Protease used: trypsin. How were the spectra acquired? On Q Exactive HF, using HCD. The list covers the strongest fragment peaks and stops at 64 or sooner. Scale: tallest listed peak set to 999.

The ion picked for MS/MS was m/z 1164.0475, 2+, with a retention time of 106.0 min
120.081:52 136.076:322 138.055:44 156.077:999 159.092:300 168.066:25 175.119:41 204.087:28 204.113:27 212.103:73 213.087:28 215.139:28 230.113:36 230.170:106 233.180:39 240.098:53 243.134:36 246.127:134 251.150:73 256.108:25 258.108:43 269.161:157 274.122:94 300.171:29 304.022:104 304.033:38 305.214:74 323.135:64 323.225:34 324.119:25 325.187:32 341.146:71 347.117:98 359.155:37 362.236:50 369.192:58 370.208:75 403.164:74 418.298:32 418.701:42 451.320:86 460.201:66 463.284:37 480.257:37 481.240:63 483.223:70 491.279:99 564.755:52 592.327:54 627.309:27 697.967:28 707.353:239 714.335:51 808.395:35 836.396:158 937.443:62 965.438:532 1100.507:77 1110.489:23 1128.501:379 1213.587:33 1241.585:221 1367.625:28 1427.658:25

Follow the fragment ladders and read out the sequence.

The precursor is at m/z 1164.0475, its charge is 2+, and its neutral mass is 2326.080 Da.

y series (read from the C-terminus; start 19.018, water plus a proton):
y1 156.077: +137.059 = H
y2 269.161: +113.084 = L/I
y3 370.208: +101.047 = T
y5 627.309: +257.101 = maybe A + W, or C(+57.02) + P, or E + Q; order not shown
Delta mass, final y ion to intact peptide (MH+): 1699.78 = an unassigned stretch

Start at 1.007 (a proton) and follow the b series from the N-terminus:
b1 362.236: +361.229 = G with the terminal +304.21
b2 491.279: +129.043 = E
b3 592.327: +101.048 = T
b4 707.353: +115.026 = D
b5 836.396: +129.043 = E
b6 965.438: +129.042 = E
b7 1128.501: +163.063 = Y
b8 1241.585: +113.084 = L/I
b9 1427.658: +186.073 = W

Joining the ladders at b 1427.658 and y 627.309: 273.13 = maybe C(+57.02) + L/I, or S + W; order not shown

Partial sequence: (tmtpro)-GETDEEYLW(273.13 Da)(257.101 Da)TLH. L is written for L/I.

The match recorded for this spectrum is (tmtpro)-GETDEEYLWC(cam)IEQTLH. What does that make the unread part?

C(cam)I accounts for the 273.13 gap (calc. 273.115).
EQ accounts for the 257.101 gap (calc. 257.101).
The peptide's calculated mass is 2326.075 Da.

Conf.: 0.99
Peaks accounted for:
  156.08 y1
  965.44 b6
  1128.50 b7
  136.08 Y immonium
  159.09 W immonium
  707.35 b4
  1241.59 b8
  836.40 b5
  269.16 y2
  246.13 C(cam)I-CO internal
  491.28 b2
  347.12 WC(cam) internal
  274.12 C(cam)I internal
  1100.51 a7
  370.21 y3
  403.16 C(cam)IE internal
  305.21 tag ion
  212.10 QT-H2O internal
  251.15 y2-H2O
  341.15 EQT-H2O internal
  460.20 LWC(cam) internal
  481.24 y4-NH3
  937.44 a6
  592.33 b3
  240.10 EQ-H2O internal
  362.24 b1
  258.11 EQ internal
  359.16 EQT internal
  463.28 a2
  480.26 y4-H2O
  243.13 IE internal
  230.11 QT internal
  808.40 a5
  1213.59 a8
  300.17 LW internal
  215.14 TL internal
  627.31 y5
  1427.66 b9
  1110.49 b7-H2O